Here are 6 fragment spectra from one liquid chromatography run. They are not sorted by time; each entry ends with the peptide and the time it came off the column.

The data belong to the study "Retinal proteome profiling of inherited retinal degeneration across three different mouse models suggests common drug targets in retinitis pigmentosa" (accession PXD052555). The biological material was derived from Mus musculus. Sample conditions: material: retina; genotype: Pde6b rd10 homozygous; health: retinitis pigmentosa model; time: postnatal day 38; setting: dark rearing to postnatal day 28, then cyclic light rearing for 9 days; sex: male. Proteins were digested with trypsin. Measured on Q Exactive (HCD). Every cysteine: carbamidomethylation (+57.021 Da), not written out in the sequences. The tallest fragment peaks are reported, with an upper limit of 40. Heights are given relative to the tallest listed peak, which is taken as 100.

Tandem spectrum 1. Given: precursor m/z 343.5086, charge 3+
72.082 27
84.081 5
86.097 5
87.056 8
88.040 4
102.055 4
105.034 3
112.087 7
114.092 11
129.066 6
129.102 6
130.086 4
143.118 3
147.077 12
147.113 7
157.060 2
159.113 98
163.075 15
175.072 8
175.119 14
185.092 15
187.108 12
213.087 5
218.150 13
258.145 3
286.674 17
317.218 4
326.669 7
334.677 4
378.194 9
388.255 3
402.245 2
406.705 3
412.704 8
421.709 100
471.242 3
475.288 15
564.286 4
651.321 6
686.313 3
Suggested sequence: SVSSSSYRR 0.99
Annotation:
72.082 27 imm. V
84.081 5 ?
86.097 5 ?
87.056 8 ?
88.040 4 ?
102.055 4 ?
105.034 3 ?
112.087 7 imm. R-NH3
114.092 11 ?
129.066 6 ?
129.102 6 ?
130.086 4 ?
143.118 3 ?
147.077 12 int SS-CO
147.113 7 ?
157.060 2 int SS-H2O
159.113 98 a2
163.075 15 ?
175.072 8 int SS
175.119 14 y1
185.092 15 ?
187.108 12 b2
213.087 5 ?
218.150 13 ?
258.145 3 ?
286.674 17 ?
317.218 4 ?
326.669 7 ?
334.677 4 y5 2+
378.194 9 y6 2+
388.255 3 ?
402.245 2 ?
406.705 3 ?
412.704 8 y7-H2O 2+
421.709 100 y7 2+
471.242 3 y8 2+
475.288 15 ?
564.286 4 y4-NH3
651.321 6 y5-NH3
686.313 3 ?
Recorded at 8.6 min

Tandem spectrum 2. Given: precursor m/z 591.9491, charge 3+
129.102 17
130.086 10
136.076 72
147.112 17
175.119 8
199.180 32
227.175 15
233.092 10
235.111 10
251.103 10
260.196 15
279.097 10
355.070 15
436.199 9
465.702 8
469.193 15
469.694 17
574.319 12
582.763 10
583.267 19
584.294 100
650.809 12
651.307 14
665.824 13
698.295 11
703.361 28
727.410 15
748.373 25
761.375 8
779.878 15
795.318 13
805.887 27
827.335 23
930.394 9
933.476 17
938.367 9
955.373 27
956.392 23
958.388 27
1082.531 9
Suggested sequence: YDTDRSGYIEANELK 0.99
Annotation:
129.102 17 y1-H2O
130.086 10 y1-NH3
136.076 72 imm. Y
147.112 17 y1
175.119 8 ?
199.180 32 ?
227.175 15 ?
233.092 10 ?
235.111 10 ?
251.103 10 a2
260.196 15 y2
279.097 10 b2
355.070 15 ?
436.199 9 ?
465.702 8 ?
469.193 15 ?
469.694 17 ?
574.319 12 y5
582.763 10 ?
583.267 19 ?
584.294 100 ?
650.809 12 ?
651.307 14 ?
665.824 13 ?
698.295 11 ?
703.361 28 y6
727.410 15 ?
748.373 25 y13 2+
761.375 8 ?
779.878 15 ?
795.318 13 b7
805.887 27 y14 2+
827.335 23 ?
930.394 9 a8
933.476 17 ?
938.367 9 ?
955.373 27 ?
956.392 23 ?
958.388 27 b8
1082.531 9 ?
Recorded at 56.8 min

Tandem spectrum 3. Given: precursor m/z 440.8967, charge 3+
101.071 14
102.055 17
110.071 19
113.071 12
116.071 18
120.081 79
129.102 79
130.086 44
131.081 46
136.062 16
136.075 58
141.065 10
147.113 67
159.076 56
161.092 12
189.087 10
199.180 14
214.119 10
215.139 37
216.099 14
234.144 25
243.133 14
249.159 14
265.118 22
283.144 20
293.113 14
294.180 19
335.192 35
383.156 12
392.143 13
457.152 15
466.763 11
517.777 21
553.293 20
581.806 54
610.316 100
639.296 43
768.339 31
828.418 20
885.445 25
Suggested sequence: TGGAVDRLTDTSK 0.99
Annotation:
101.071 14 ?
102.055 17 ?
110.071 19 ?
113.071 12 ?
116.071 18 ?
120.081 79 ?
129.102 79 y1-H2O
130.086 44 y1-NH3
131.081 46 a2
136.062 16 ?
136.075 58 ?
141.065 10 b2-H2O
147.113 67 y1
159.076 56 b2
161.092 12 int TS-CO
189.087 10 int TS
199.180 14 ?
214.119 10 ?
215.139 37 int LT
216.099 14 b3
234.144 25 y2
243.133 14 ?
249.159 14 ?
265.118 22 ?
283.144 20 ?
293.113 14 ?
294.180 19 ?
335.192 35 y3
383.156 12 ?
392.143 13 ?
457.152 15 ?
466.763 11 ?
517.777 21 y9 2+
553.293 20 y10 2+
581.806 54 y11 2+
610.316 100 y12 2+
639.296 43 ?
768.339 31 ?
828.418 20 ?
885.445 25 ?
Recorded at 29.0 min

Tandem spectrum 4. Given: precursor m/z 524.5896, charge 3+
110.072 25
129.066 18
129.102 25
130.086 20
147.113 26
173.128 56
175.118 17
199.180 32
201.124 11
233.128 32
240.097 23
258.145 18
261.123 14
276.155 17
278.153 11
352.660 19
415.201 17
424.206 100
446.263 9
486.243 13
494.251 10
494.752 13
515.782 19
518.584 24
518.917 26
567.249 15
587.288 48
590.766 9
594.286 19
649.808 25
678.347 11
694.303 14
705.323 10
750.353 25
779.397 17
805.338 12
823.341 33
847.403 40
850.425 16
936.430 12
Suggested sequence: QQQAEHATTMAVEK 0.99
Annotation:
110.072 25 imm. H
129.066 18 ?
129.102 25 y1-H2O
130.086 20 y1-NH3
147.113 26 y1
173.128 56 ?
175.118 17 ?
199.180 32 ?
201.124 11 ?
233.128 32 ?
240.097 23 b2-NH3
258.145 18 y2-H2O
261.123 14 ?
276.155 17 y2
278.153 11 ?
352.660 19 b6-H2O 2+
415.201 17 ?
424.206 100 ?
446.263 9 y4
486.243 13 ?
494.251 10 y9 2+
494.752 13 y9 2+ M+1
515.782 19 ?
518.584 24 p-H2O 3+
518.917 26 p-NH3 3+
567.249 15 b5-H2O
587.288 48 ?
590.766 9 ?
594.286 19 y11 2+
649.808 25 y12-NH3 2+
678.347 11 y6
694.303 14 ?
705.323 10 ?
750.353 25 ?
779.397 17 y7
805.338 12 ?
823.341 33 ?
847.403 40 ?
850.425 16 y8
936.430 12 ?
Recorded at 22.8 min

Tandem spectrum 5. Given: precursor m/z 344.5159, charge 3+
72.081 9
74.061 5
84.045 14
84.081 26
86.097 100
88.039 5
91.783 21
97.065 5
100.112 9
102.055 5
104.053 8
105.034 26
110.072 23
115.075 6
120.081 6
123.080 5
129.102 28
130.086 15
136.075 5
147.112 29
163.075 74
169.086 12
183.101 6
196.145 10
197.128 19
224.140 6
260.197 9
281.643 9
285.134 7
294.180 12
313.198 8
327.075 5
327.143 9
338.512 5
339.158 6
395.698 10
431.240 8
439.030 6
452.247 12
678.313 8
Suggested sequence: QLLDMHFK 0.99
Annotation:
72.081 9 ?
74.061 5 y1 2+
84.045 14 imm. Q-NH3
84.081 26 imm. K-NH3
86.097 100 imm. L/I
88.039 5 imm. D
91.783 21 ?
97.065 5 ?
100.112 9 ?
102.055 5 ?
104.053 8 imm. M
105.034 26 ?
110.072 23 imm. H
115.075 6 ?
120.081 6 imm. F
123.080 5 ?
129.102 28 y1-H2O
130.086 15 y1-NH3
136.075 5 ?
147.112 29 y1
163.075 74 ?
169.086 12 ?
183.101 6 ?
196.145 10 ?
197.128 19 ?
224.140 6 b2-H2O
260.197 9 ?
281.643 9 y4 2+
285.134 7 int HF
294.180 12 y2
313.198 8 ?
327.075 5 ?
327.143 9 ?
338.512 5 p-H2O 3+
339.158 6 y5 2+
395.698 10 y6 2+
431.240 8 y3
439.030 6 ?
452.247 12 y7 2+
678.313 8 ?
Recorded at 71.3 min

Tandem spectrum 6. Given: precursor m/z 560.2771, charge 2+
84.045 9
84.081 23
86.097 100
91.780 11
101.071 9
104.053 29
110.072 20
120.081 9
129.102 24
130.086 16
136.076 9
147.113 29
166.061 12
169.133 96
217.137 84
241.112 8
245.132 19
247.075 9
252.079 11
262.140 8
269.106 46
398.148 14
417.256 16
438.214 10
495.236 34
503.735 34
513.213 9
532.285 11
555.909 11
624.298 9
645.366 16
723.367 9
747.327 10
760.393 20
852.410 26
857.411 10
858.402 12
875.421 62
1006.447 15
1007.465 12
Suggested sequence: LMDDLDRNK 0.99
Annotation:
84.045 9 ?
84.081 23 imm. K-NH3
86.097 100 imm. L/I
91.780 11 ?
101.071 9 ?
104.053 29 imm. M
110.072 20 ?
120.081 9 ?
129.102 24 y1-H2O
130.086 16 y1-NH3
136.076 9 ?
147.113 29 y1
166.061 12 ?
169.133 96 ?
217.137 84 a2
241.112 8 ?
245.132 19 b2
247.075 9 int MD
252.079 11 ?
262.140 8 ?
269.106 46 ?
398.148 14 ?
417.256 16 y3
438.214 10 y7 2+
495.236 34 ?
503.735 34 y8 2+
513.213 9 ?
532.285 11 y4
555.909 11 ?
624.298 9 ?
645.366 16 y5
723.367 9 ?
747.327 10 ?
760.393 20 y6
852.410 26 ?
857.411 10 y7-H2O
858.402 12 y7-NH3
875.421 62 y7
1006.447 15 ?
1007.465 12 ?
Recorded at 32.1 min